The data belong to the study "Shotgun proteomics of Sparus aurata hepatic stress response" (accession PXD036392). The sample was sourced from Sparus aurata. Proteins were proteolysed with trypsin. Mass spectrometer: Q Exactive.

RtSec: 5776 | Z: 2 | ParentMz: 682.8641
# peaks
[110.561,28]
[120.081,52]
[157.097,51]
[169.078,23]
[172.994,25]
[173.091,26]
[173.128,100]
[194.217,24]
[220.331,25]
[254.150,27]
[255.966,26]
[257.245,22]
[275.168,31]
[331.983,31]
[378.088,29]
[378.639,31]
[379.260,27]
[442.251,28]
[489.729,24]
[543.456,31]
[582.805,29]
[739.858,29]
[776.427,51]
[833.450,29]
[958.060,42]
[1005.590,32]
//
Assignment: SLPSFGPYLQQK (fairly high)
Molecular formula: C64H97N15O18; Mass error: +0.0 ppm; Explained intensity: 33%; Protein match: Dihydropyrimidine dehydrogenase [NADP(+)] (DPYD, A0A671UTQ1); Taxon: Sparus aurata; Measured neutral mass: 1363.714 Da
Identified fragments: 275.17 [y(2)], 776.43 [y(6)], 833.45 [y(7)], 582.81 [y(10)^2+], 173.13 [a(2)], 120.08 [immonium F]